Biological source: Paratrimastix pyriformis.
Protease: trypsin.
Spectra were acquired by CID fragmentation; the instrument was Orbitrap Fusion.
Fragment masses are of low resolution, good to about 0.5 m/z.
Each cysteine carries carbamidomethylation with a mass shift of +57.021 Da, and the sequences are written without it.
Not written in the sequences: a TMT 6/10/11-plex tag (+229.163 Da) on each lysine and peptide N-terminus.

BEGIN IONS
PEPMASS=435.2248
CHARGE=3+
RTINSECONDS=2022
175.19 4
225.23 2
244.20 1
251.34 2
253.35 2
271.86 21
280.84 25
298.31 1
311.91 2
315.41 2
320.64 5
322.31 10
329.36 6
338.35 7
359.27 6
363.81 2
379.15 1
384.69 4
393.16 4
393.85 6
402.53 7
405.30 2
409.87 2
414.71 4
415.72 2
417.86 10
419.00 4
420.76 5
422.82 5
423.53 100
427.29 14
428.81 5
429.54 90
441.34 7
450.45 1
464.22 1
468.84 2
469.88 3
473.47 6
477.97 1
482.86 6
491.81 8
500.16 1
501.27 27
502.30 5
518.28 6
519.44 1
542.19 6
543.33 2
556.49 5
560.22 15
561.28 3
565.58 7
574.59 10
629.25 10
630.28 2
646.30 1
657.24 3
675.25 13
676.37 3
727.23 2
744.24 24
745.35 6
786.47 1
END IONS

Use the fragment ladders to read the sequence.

The precursor at m/z 435.2248 with charge 3+ has a neutral mass of 1302.653 Da.

The y series goes from the C-terminus, and its starting value is water plus a proton (19.018):
y1 175.19: +156.17 = R
y2 322.31: +147.12 = F
y3 423.53: +101.22 = T
y4 560.22: +136.69 = H
y5 675.25: +115.03 = D
Step from the final y ion to the whole peptide (MH+): 628.41 = an unassigned stretch

Reading the b ions from the N-terminus, with a proton (1.007) as the start:
b1 359.27: +358.26 = E with the terminal +229.16
b3 501.27: +142.00 = perhaps A + A
b4 629.25: +127.98 = Q
b5 744.24: +114.99 = D

So far the sequence reads E{142.00}QDHTFR, with masses in place of the unread parts.

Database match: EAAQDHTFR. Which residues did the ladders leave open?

The gap of 142.00 is AA, calculated 142.074.
Total: 1302.652 Da calculated, 1302.653 Da from the precursor.

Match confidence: 0.99
Annotation: 175.19 y_1; 322.31 y_2; 423.53 y_3; 560.22 y_4; 280.84 y_4^2+; 675.25 y_5; 338.35 y_5^2+; 359.27 b_1; 501.27 b_3; 629.25 b_4; 744.24 b_5; 441.34 b_6^2+; 491.81 b_7^2+; 271.86 y_4-18^2+; 429.54 p-18^3+; 502.30 b_3 iso1; 561.28 y_4 iso1; 630.28 b_4 iso1; 676.37 y_5 iso1; 745.35 b_5 iso1